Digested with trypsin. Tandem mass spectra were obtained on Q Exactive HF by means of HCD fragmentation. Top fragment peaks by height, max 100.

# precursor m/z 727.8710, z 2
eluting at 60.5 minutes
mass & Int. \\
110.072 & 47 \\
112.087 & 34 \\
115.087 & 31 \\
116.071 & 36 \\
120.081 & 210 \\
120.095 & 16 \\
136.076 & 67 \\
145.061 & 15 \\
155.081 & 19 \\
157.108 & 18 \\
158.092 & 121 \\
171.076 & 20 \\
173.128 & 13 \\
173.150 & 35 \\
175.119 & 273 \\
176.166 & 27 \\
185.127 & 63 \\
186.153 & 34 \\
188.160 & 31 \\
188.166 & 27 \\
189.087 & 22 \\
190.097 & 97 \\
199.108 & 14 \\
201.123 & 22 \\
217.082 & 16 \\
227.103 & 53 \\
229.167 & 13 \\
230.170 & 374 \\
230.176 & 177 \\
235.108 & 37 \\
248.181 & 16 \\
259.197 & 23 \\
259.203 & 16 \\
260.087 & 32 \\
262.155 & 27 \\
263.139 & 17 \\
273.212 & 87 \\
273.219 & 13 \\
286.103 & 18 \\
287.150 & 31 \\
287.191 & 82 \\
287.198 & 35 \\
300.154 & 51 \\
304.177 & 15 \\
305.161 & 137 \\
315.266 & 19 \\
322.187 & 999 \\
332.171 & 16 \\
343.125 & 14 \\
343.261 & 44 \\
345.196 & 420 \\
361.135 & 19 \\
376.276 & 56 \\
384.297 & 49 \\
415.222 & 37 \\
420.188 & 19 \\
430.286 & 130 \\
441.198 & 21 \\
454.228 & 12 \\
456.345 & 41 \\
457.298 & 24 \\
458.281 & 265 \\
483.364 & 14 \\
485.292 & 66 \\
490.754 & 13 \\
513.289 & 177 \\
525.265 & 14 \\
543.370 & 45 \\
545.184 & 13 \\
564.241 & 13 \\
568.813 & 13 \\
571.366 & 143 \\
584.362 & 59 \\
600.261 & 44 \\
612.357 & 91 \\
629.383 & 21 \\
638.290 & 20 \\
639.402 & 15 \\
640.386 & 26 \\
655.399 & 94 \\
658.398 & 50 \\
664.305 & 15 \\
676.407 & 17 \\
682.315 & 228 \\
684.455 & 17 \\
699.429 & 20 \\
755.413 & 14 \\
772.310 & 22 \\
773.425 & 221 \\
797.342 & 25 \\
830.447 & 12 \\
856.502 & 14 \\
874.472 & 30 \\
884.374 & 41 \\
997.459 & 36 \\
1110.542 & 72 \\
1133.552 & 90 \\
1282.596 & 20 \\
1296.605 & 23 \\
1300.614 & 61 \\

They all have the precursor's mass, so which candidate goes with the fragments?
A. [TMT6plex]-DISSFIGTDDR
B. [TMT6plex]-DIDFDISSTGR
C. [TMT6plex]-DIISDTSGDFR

Choose C, [TMT6plex]-DIISDTSGDFR. Matching the b and y ions to the spectrum gives 5 for A, 5 for B and 14 for C.

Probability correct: 0.99
Identified fragments:
mz,ion
112.087,immonium R-NH3
120.081,immonium F
145.061,SG internal
157.108,y1-H2O
158.092,y1-NH3
171.076,TS-H2O internal
173.128,IS-CO internal
175.119,y1
189.087,TS internal
201.123,IS internal
217.082,DT internal
230.170,tag ion
260.087,SGD internal
304.177,y2-H2O
305.161,y2-NH3
322.187,y2
345.196,b1
361.135,DTSG internal
420.188,y3-NH3
430.286,a2
458.281,b2
543.370,a3
564.241,y5-NH3
571.366,b3
640.386,b4-H2O
658.398,b4
664.305,y6-H2O
682.315,y6
755.413,b5-H2O
773.425,b5
797.342,y7
874.472,b6
884.374,y8
997.459,y9
1110.542,y10
1133.552,b9